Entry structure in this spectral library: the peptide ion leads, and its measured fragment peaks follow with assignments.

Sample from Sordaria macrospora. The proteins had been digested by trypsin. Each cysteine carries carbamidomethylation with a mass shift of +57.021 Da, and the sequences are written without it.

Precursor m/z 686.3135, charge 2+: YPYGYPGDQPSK
129.10 5 y1-H2O+
136.08 50 imm Y
147.11 5 y1+
175.12 6
233.13 42 a2+
234.14 4 y2+
246.16 10
261.12 29 b2+
270.11 4 internal-PGD
287.14 3
313.19 3 y3-H2O+
318.14 16 internal-PYG
331.20 22 y3+
384.16 3 internal-YGY
398.17 14 internal-PGDQ
424.18 4 b3+
441.24 8 y4-H2O+
442.23 16 y4-NH3+
453.21 22 a4+
455.22 8
459.26 8 y4+
481.21 20 b4+
561.23 3
600.26 4
604.78 11 y11++
616.28 18 a5+
631.30 5 y6+
642.36 6
644.27 7 b5+
668.37 4
710.35 7 y7-H2O+
728.36 100 y7+
781.31 4
891.42 12 y8+
913.37 4 b8+
930.41 3
948.44 43 y9+
1041.42 3 b9+
1111.51 37 y10+
1208.56 5 y11+
Assignment confidence: confident, 99%

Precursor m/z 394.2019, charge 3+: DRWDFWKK
84.08 40 imm K-NH3
86.10 94
120.08 81 imm F
129.10 49 y1-H2O+
130.07 28
130.09 12 y1-NH3+
132.08 11
141.10 35
147.11 18 y1+
157.13 26
159.09 61 imm W
170.06 26
175.12 23
187.09 11
251.15 11
255.11 17 b2-NH3+
272.14 17 b2+
272.18 25
275.21 17 y2+
298.15 21
300.17 9
315.18 16
359.24 17
368.14 11
375.23 38
382.19 17
444.18 8
453.23 41
456.32 10
458.21 16 b3+
461.29 25 y3+
488.28 96
531.33 55
573.24 100 b4+
601.37 16
603.35 26
608.35 27 y4+
674.36 78
720.31 16 b5+
1052.49 10
Assignment confidence: confident, 99%

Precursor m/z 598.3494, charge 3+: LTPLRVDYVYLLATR
125.11 3
136.08 26 imm Y
142.12 15
152.11 6
169.13 2
175.12 6 y1+
187.14 24 a2+
215.14 17 b2+
249.16 7 internal-YL-CO
259.14 3 y2-NH3+
276.17 4 y2+
277.15 3 internal-YL
347.20 19 y3+
367.24 2 internal-PLR
460.29 37 y4+
573.37 26 y5+
581.34 13 internal-PLRVD
736.43 28 y6+
744.40 17 internal-PLRVDY
781.94 3
789.95 20 y13++
790.45 100
795.47 5 b7+
815.48 6
835.50 2 y7+
840.97 4
843.47 17
845.46 2
845.97 5
944.52 2
958.54 6 b8+
959.53 7
998.57 9 y8+
1006.53 9
1057.60 9 b9+
1113.58 2 y9+
1119.60 3
1212.66 2 y10+
1220.64 2
1221.67 6
Assignment confidence: confident, 99%